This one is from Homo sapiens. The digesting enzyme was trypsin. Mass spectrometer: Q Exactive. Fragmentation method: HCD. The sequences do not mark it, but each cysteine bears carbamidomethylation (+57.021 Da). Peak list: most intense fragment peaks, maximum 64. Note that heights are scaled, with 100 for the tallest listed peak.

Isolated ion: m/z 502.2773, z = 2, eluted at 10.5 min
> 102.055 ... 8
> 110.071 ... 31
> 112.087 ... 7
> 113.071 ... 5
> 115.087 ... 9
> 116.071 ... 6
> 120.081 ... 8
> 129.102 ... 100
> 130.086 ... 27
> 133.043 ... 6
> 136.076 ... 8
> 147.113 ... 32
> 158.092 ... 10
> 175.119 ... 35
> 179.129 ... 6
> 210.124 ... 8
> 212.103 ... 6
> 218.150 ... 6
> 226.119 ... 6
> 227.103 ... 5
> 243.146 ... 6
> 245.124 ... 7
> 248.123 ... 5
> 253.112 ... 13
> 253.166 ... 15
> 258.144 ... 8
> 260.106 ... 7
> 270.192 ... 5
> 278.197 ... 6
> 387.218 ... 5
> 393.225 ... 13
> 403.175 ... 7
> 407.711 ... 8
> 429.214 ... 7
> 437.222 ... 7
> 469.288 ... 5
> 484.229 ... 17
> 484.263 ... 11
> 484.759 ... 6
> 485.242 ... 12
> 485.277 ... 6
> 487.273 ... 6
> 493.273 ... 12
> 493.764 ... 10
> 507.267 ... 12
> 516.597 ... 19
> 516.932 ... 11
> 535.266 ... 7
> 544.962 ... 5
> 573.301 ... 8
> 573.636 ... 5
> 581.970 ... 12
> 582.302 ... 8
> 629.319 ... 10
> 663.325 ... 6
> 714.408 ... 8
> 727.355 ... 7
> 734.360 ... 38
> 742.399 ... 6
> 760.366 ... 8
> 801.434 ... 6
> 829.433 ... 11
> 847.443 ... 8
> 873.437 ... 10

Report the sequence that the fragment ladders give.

Neutral mass 1002.540 Da (precursor m/z 502.2773, 2+).

y-ion series, C-terminus onward, starting at 19.018 (water plus a proton):
y1 175.119: +156.101 = R
y? 535.266: +360.147 = residues not identified by this step
y? 663.325: +128.059 = Q
y? 734.360: +71.035 = A
From the final y ion to the whole peptide (MH+): 269.19 = tentatively L/I + R, order unknown

Take a proton (1.007) as the start and read the b series from the N-terminus:
b2 270.192: +269.185 = tentatively L/I + R, order unknown
b4 469.288: +199.096 = tentatively A + Q, order unknown
b5 629.319: +160.031 = C(+57.02)
b6 742.399: +113.080 = L/I
b7 829.433: +87.034 = S
From the final b ion to the full peptide (MH+, water subtracted): 156.10 = R

From these steps alone: [269.185]AQCLSR. Mass does not tell L from I, so L stands for either.

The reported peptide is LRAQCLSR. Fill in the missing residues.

The gap of 269.185 is LR, calculated 269.185.
Total: 1002.539 Da calculated, 1002.540 Da from the precursor.

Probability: 99%
Identified fragments: 734.36 y6; 175.12 y1; 253.17 b2-NH3; 493.27 precursor-H2O++; 829.43 b7; 493.76 precursor-NH3++; 629.32 b5; 158.09 y1-NH3; 873.44 y7-NH3; 714.41 a6; 437.22 y7-NH3++; 245.12 y2-NH3; 112.09 Imm-R-NH3; 535.27 y4; 742.40 b6; 663.33 y5; 133.04 Imm-C(cam); 469.29 b4; 270.19 b2